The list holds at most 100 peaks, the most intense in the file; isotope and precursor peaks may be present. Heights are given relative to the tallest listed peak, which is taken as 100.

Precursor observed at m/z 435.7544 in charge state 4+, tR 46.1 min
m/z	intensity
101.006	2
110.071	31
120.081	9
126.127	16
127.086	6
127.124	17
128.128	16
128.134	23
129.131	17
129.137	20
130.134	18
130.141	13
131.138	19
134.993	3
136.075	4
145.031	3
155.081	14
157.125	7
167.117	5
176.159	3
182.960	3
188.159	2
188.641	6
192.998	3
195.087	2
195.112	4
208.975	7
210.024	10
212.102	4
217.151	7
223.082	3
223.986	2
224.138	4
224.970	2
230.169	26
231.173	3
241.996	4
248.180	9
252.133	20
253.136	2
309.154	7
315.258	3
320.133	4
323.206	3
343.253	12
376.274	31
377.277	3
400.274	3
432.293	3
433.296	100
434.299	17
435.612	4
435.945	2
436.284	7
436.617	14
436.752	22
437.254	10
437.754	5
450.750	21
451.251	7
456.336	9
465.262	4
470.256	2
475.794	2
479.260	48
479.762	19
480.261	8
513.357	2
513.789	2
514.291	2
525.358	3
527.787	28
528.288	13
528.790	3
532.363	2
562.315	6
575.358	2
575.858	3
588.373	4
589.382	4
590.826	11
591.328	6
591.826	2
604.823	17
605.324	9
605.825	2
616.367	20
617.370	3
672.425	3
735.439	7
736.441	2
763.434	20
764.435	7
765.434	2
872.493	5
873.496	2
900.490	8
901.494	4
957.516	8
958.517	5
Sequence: [TMT6plex]-ILC[Carbamidomethyl]FHGPPGVGK[TMT6plex]
Confidence: secure, 99%
PTMs: a TMT 6/10/11-plex tag on the N-terminus, carbamidomethylation on C3 and a TMT 6/10/11-plex tag on K12
Formula: C75[13C]8H132N18[15N]2O18S
Calculated mass: 1738.9958 Da
Explained intensity: 79%
Bonds covered: 11 of 11
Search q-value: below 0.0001
Residues the ladder does not order: none
Ions assigned:
ion	m/z
immonium H	110.071
immonium F	120.081
reporter ion	126.127
int. GP-CO	127.086
reporter ion	127.124
reporter ion	128.128
reporter ion	128.134
reporter ion	129.131
reporter ion	129.137
reporter ion	130.134
reporter ion	130.141
reporter ion	131.138
int. GP	155.081
int. PP-CO	167.117
y1^2+	188.641
int. HG	195.087
int. PP	195.112
y2^2+	217.151
intact tag	230.169
intact tag 13C	231.173
int. GPP	252.133
int. GPP 13C	253.136
int. GPPG	309.154
a1	315.258
b1	343.253
y1	376.274
y1 13C	377.277
y2	433.296
y2 13C	434.299
b5^2+	450.750
b5^2+ 13C	451.251
b2	456.336
b6-H2O^2+	470.256
b6^2+	479.260
b6^2+ 13C	479.762
b6^2+ 13C2	480.261
b7^2+	527.787
b7^2+ 13C	528.288
b7^2+ 13C2	528.790
y3	532.363
a3	588.373
y4	589.382
b9^2+	604.823
b9^2+ 13C	605.324
b9^2+ 13C2	605.825
b3	616.367
b3 13C	617.370
a4	735.439
a4 13C	736.441
b4	763.434
b4 13C	764.435
b4 13C2	765.434
a5	872.493
a5 13C	873.496
b5	900.490
b5 13C	901.494
b6	957.516
b6 13C	958.517

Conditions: The origin of the sample is Mus musculus. Sample details: material: CD4+ T cell blasts; extract: streptavidin affinity purification; mixed: p110δ-AviTag vs control pull-down, unstimulated vs TCR-stimulated. Proteolysis: trypsin. Fragmentation was carried out by HCD, with Q Exactive Plus as the instrument.